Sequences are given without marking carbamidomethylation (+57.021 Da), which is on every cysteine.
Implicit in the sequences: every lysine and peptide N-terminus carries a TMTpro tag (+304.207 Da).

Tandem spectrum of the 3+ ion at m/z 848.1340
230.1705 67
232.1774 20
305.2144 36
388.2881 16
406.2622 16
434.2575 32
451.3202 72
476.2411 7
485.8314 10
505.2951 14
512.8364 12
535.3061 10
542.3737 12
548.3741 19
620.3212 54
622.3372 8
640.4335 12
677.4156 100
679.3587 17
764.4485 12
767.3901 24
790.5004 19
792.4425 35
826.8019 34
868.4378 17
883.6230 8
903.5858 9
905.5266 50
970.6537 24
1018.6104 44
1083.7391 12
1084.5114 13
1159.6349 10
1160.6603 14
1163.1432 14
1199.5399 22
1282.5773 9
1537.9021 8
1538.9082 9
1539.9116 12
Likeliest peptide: EADFTTDDM(+15.99)ILSKK (confidence 99%)
Molecular formula: C93[13C]21H187N19[15N]6O36S
Calculated mass: 2541.3818 Da
Share of listed intensity explained: 44%
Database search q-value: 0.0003
Peak annotations: 451.32 = y1, 620.32 = b3, 305.21 = tag ion, 826.80 = precursor-CH4SO 3+, 434.26 = b1, 970.65 = y3, 767.39 = b4, 1199.54 = b8, 868.44 = b5, 406.26 = a1, 505.30 = b2, 1084.51 = b7, 1083.74 = y4, 542.37 = y4 2+, 485.83 = y3 2+, 1282.58 = b9-CH4SO, 883.62 = y2
Probably co-isolated: TESGILLPEK, charge 2, m/z 848.01; its peaks: 535.31 = b2, 622.34 = b3, 677.42 = y3, 679.36 = b4, 790.50 = y4, 792.44 = b5, 903.59 = y5, 905.53 = b6, 1018.61 = b7

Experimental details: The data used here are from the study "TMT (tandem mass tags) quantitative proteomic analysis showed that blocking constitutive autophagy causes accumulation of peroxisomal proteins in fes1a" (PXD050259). Organism of origin: Arabidopsis thaliana. Experimental condition: material: seedlings; medium: MS solid medium. Protein digestion was performed with trypsin. Instrument: Q Exactive HF; fragmentation: HCD.